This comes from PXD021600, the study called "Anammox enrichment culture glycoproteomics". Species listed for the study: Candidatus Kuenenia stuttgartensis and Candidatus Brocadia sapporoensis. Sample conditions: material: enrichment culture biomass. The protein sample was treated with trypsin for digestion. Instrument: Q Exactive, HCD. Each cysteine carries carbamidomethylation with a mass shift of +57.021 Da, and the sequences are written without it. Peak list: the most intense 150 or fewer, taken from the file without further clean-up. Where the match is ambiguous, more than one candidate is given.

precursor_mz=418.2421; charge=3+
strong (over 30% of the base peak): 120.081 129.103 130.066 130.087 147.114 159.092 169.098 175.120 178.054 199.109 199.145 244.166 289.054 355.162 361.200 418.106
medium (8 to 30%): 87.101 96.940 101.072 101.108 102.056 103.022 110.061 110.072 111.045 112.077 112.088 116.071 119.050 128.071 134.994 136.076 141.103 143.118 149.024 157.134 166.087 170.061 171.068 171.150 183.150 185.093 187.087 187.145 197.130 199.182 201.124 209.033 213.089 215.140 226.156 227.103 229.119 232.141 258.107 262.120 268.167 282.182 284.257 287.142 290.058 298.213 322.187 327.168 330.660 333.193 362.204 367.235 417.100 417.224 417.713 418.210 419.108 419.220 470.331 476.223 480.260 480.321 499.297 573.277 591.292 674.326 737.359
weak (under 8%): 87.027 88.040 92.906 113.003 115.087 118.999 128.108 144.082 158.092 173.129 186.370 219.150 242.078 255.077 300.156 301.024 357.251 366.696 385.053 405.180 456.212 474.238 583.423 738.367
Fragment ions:
88.040,D immonium
112.088,R-NH3 immonium
158.092,y1-NH3
159.092,W immonium
171.150,a2
175.120,y1
199.145,b2
287.142,y4^2
298.213,b3
361.200,y2
362.204,y2 iso1
476.223,y3
573.277,y4
674.326,y5
Match: VVVPAITPDWR [99%]
Error: +5.5 ppm
Explained intensity: 19%
Backbone bonds with an ion: 7 of 10
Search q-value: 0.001
Source protein: NADP-dependent isopropanol dehydrogenase (adh, Q1Q2Z1)
Stretches of unproven order: P4-I6